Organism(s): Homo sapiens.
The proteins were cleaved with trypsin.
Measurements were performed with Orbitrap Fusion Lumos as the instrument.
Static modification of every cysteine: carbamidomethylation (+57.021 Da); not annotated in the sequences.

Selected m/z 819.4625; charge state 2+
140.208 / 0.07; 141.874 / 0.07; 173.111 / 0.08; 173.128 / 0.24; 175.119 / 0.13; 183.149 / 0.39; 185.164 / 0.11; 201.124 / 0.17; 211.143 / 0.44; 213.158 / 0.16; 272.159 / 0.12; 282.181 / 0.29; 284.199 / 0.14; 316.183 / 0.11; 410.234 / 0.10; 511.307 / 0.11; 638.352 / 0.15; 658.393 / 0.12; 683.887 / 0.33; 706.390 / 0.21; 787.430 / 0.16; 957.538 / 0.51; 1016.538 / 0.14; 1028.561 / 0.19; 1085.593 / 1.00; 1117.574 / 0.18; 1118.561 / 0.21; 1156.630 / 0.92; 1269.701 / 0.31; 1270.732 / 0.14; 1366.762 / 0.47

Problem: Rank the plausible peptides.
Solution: SLAPLAGAGLELQLER [0.99]

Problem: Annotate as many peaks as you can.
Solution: 1085.59 (y10), 1156.63 (y11), 957.54 (y8), 1366.76 (y13), 211.14 (int PL), 183.15 (int PL-CO), 683.89 (y13^2), 1269.70 (y12), 282.18 (int LAP), 173.13 (a2), 1028.56 (y9), 201.12 (b2), 787.43 (y6), 175.12 (y1), 658.39 (y5), 272.16 (b3)

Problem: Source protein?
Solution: Protein HEG homolog 1 (HEG1, Q9ULI3), residues 43 to 58.

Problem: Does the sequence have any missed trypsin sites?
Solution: Missed sites: 0.

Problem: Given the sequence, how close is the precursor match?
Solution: Calculation gives m/z 819.4647, hence an error of -2.7 ppm.

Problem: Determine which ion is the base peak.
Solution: The annotation at m/z 1085.593 is y10, which stands for the last 10 residues (GAGLELQLER), charge 1+.